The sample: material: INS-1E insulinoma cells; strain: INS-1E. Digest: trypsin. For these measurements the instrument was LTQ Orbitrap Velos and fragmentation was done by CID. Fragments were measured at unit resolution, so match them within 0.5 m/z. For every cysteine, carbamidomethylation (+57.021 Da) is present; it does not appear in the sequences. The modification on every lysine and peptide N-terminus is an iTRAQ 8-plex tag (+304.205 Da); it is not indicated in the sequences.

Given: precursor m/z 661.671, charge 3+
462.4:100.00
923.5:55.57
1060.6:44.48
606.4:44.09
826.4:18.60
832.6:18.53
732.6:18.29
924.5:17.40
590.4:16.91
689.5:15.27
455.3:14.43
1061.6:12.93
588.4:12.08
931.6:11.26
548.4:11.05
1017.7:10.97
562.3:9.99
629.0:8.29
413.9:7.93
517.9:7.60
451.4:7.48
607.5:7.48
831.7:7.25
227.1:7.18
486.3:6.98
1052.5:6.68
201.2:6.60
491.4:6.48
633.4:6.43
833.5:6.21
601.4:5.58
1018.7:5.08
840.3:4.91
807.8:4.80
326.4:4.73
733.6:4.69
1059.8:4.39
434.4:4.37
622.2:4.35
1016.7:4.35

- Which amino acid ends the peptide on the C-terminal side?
  R = arginine.

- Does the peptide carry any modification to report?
  No modifications to list.

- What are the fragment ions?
  y4 at 486.3; y5 +D at 601.4; y7 +PQ at 826.4; y7^2 at 413.9; y8 +P at 923.5; y8^2 at 462.4; y9 +E at 1052.5; y12^2 +PEV at 689.5; b3 +TTV at 606.4; b5 +PE at 832.6; b6 +V at 931.6; b7 +E at 1060.6; y9-H2O^2 at 517.9; b3-H2O at 588.4; b3 isotope at 607.5; b5 isotope at 833.5; y8 isotope at 924.5; b7 isotope at 1061.6

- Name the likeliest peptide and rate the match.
  TTVPEVEPPQDSHSR
Confidence: 0.99
Runners-up: none

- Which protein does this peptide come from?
  Peripherin (Prph, P21807, Rattus norvegicus), residues 418 to 432; number of other genes with the same peptide: 1.

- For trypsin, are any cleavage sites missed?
  No, none.

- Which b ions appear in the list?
  b3, b5, b6 and b7.

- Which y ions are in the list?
  y4, y5, y7, y8, y9 and y12.